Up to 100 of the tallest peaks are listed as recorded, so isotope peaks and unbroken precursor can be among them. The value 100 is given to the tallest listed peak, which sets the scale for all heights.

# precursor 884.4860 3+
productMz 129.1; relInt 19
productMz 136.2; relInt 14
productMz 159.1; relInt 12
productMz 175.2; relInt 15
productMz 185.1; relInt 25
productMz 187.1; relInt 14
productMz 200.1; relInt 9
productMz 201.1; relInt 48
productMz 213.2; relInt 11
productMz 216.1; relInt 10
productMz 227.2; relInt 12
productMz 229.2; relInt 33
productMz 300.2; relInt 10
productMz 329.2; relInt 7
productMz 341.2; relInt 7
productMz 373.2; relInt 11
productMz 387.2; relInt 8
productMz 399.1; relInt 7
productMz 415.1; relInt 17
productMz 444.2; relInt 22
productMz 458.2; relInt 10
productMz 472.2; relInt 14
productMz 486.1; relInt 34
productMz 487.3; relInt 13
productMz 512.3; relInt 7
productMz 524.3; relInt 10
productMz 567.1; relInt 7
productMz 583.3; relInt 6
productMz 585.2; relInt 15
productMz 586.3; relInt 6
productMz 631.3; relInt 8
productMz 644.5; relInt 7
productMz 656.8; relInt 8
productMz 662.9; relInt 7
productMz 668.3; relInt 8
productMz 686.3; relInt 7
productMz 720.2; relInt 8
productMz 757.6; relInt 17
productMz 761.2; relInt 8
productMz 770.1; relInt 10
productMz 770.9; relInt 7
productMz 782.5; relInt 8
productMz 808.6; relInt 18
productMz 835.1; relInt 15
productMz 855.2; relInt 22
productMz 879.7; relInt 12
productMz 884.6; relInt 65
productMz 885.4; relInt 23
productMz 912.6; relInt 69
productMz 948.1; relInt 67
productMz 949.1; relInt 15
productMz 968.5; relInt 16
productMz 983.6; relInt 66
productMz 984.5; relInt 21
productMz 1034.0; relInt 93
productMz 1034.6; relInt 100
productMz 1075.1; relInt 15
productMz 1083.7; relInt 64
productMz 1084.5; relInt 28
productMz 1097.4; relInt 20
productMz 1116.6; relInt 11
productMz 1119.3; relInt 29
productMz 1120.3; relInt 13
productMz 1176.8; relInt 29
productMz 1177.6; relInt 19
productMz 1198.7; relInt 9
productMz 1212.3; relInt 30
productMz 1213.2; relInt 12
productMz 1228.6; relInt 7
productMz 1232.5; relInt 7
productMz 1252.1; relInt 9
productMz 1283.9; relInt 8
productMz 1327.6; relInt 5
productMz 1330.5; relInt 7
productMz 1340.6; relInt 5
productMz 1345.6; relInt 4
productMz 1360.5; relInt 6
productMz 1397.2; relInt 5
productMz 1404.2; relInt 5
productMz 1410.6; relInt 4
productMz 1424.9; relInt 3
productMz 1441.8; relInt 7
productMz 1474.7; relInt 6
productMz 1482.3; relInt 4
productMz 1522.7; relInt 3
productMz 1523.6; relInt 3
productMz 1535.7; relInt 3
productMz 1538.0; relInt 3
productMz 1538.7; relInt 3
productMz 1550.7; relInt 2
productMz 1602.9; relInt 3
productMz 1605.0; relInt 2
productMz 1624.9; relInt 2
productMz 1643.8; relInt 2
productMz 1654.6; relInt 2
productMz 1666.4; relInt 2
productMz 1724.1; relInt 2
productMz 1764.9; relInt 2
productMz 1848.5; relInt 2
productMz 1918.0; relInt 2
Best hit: DIADAVTAAGVEVAKSEVRLPN(+0.98)GVLR (prob. 90%)
Modified residues: deamidation on N22 | Elemental formula: C114H195N33O39 | Theoretical neutral mass: 2650.4290 Da | Bond coverage: 13 of 25 | Observed mass: 2650.436 Da | Stretches of unproven order: D1-I2, G10-E12, A14-N22, V24-L25
Identified fragments:
ion	m/z
y1	175.2
a2	201.1
b2	229.2
b3	300.2
y3	387.2
b4	415.1
y4	444.2
a5	458.2
b5	486.1
b5 M+1	487.3
b6-H2O	567.1
b6	585.2
b6 M+1	586.3
b7-H2O	668.3
b7	686.3
y13 2+	720.2
y14 2+	770.1
y24 3+	808.6
y17 2+	912.6
y18 2+	948.1
y19 2+	983.6
y20 2+	1034.0
y21 2+	1083.7
y22 2+	1119.3
y23 2+	1176.8
y24 2+	1212.3

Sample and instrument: Enzymatic digestion was performed using trypsin. Tandem mass spectra were obtained on Orbitrap Fusion by means of HCD fragmentation. MS2 resolution: low (0.5 m/z tolerance).